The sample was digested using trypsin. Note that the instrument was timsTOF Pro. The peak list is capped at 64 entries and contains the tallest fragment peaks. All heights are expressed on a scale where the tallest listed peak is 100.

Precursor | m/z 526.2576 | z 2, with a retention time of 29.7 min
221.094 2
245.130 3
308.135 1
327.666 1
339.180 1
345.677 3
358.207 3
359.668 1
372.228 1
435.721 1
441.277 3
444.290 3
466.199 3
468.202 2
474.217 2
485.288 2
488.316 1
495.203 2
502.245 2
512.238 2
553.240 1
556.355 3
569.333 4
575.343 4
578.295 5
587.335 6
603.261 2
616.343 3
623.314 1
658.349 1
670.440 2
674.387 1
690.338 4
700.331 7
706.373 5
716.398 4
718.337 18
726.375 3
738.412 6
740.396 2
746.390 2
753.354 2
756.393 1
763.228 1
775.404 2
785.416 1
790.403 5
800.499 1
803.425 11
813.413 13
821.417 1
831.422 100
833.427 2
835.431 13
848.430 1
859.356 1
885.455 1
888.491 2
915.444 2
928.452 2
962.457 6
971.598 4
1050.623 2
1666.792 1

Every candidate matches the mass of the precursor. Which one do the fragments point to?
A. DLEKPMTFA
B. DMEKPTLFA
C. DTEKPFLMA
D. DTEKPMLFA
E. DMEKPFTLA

The answer is C, DTEKPFLMA. b and y ions with a match: 1 for A, 1 for B, 8 for C, 4 for D and 1 for E.

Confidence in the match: 0.95
Peak annotations:
  221.09 y2
  245.13 int LM
  358.21 int PFL
  359.67 b6(2+)
  474.22 b4
  578.30 y5
  690.34 a6
  700.33 b6-18
  718.34 b6
  803.43 a7
  813.41 b7-18
  831.42 b7
  835.43 y7
  962.46 b8